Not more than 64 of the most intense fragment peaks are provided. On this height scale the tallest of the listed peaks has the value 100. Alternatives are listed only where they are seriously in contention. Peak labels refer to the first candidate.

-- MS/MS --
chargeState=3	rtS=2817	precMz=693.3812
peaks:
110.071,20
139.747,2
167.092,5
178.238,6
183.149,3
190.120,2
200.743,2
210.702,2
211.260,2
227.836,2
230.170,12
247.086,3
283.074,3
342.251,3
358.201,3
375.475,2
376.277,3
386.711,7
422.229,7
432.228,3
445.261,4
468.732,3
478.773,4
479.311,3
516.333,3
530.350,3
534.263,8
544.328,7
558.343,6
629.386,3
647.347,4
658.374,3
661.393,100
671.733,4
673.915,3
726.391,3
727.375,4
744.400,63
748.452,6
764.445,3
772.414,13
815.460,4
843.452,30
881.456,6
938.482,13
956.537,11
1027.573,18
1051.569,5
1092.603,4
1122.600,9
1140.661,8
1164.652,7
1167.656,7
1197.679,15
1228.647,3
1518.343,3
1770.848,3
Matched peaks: y6 (534.263); y7 (647.347); y8 (744.400); y9 (881.456); y10 (938.482); y11 (1051.569); y12 (1122.600); b2 (445.261); b3 (544.328); b4 (658.374); b6 (772.414); b7 (843.452); b8 (956.537); b9 (1027.573); b10 (1140.661); b11 (1197.679); y8-H2O (726.391); y8-NH3 (727.375); y9-H2O^2 (432.228); a3 (516.333); a7 (815.460); immonium H (110.071); cleaved tag (230.170)
Best candidate: [TMT6plex]-TNVNGGAIALGHPLGGSGTR - 99%
Monoisotopic mass: 2077.1231 Da
Error: -0.7 ppm
Intensity explained: 55%
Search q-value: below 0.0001
Protein: Acetyl-CoA acyltransferase 2 (ACAA2, A0ABI7Y556)
Species: Felis catus
Precursor neutral mass: 2077.122 Da

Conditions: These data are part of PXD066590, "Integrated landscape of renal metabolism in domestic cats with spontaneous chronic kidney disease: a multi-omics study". The sample derives from Felis catus. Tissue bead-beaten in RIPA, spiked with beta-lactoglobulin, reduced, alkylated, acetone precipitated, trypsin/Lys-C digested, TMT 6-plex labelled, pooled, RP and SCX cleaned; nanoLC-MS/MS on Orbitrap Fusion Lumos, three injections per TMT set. The sample was digested using trypsin. Instrument = Orbitrap Fusion Lumos.